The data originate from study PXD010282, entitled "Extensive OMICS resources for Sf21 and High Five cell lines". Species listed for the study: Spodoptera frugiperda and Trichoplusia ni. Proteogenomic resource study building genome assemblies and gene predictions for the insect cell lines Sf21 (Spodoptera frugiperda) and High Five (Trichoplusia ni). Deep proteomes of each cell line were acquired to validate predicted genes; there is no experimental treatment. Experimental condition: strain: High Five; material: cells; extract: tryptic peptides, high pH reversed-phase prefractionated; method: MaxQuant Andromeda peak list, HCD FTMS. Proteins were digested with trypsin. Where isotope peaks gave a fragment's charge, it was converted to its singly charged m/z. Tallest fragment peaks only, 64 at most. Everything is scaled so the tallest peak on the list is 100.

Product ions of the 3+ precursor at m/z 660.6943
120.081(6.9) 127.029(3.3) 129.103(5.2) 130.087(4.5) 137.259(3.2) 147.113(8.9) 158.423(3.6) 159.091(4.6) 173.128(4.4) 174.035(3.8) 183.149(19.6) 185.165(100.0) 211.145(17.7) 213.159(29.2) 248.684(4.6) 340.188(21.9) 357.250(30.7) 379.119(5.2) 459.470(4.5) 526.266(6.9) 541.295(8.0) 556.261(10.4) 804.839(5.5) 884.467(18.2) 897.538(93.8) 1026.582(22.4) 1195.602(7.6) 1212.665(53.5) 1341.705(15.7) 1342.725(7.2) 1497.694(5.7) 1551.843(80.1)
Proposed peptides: {"VITDPLEWEPSLKDPLK": "high, 99%"}
Chemical formula: C92H146N20O28; Bonds covered: 8 of 16; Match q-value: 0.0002; Residues whose order the peaks leave open: V1-I2, T3-D4, P5-L6, P10-D14, P15-L16
What each peak is: 185.17 = a2 | 897.54 = y8 | 1551.84 = y13 | 1212.67 = y10 | 357.25 = y3 | 213.16 = b2 | 1026.58 = y9 | 340.19 = int. PLE | 183.15 = int. PL-CO | 884.47 = y15(2+) | 211.15 = int. PL | 1341.71 = y11 | 147.11 = y1 | 541.30 = int. PSLKD | 526.27 = int. PLEW | 129.10 = y1-H2O | 159.09 = W immonium | 130.09 = y1-NH3